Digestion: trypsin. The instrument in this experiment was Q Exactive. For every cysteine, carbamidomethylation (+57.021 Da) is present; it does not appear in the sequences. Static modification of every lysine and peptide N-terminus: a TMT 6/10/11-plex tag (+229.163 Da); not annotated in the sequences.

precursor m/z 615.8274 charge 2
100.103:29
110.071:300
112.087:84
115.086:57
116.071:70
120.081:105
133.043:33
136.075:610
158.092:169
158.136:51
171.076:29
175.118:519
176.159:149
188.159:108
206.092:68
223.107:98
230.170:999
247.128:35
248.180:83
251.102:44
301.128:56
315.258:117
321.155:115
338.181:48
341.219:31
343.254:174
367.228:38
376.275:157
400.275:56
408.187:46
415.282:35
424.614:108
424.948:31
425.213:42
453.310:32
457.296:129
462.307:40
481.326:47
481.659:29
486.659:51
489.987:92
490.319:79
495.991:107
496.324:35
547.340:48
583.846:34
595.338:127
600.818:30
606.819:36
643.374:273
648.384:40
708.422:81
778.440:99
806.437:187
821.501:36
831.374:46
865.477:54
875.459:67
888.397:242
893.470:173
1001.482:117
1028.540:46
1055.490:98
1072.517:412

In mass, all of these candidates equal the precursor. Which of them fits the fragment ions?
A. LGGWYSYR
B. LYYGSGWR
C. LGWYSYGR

Choice A (LGGWYSYR).

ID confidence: confident, 99%
Assigned peaks:
230.17: intact tag
136.08: imm(Y)
175.12: y1
643.37: b4
888.40: y7
806.44: b5
343.25: b1
893.47: b6
158.09: y1-NH3
457.30: b3
315.26: a1
321.16: y2-NH3
778.44: a5
223.11: internal-YS-CO
112.09: imm(R-NH3)
875.46: b6-H2O
301.13: internal-GGW
400.28: b2
865.48: a6
338.18: y2
831.37: y6
408.19: y3-NH3
251.10: internal-YS
425.21: y3
606.82: p-H2O++